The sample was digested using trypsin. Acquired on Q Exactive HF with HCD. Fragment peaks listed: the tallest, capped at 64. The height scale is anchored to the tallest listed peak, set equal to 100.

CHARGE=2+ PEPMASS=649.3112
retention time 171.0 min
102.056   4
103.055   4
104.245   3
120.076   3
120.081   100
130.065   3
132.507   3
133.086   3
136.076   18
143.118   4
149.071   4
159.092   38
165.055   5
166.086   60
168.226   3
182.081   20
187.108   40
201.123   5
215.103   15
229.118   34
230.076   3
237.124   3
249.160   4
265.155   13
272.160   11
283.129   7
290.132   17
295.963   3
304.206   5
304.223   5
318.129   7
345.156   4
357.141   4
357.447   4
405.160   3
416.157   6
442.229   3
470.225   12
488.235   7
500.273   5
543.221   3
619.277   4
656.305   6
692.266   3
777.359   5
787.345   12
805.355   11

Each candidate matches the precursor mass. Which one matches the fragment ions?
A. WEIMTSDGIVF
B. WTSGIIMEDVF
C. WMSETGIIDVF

C, that is, WMSETGIIDVF. How many b and y ions does each candidate match? 2 for A, 2 for B and 6 for C.

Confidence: confident
Identified fragments:
| m/z | ion |
|---|---|
| 166.09 | y1 +F |
| 265.16 | y2 +V |
| 318.13 | b2 +WM |
| 405.16 | b3 +S |
| 692.27 | b6 +ETG |
| 805.36 | b7 +I |
| 787.35 | b7-H2O |
| 290.13 | a2 |
| 777.36 | a7 |
| 187.11 | internal DV-CO |
| 201.12 | internal ID-CO |
| 215.10 | internal DV |
| 229.12 | internal ID |
| 272.16 | internal TGI |
| 102.06 | imm E |
| 120.08 | imm F |
| 159.09 | imm W |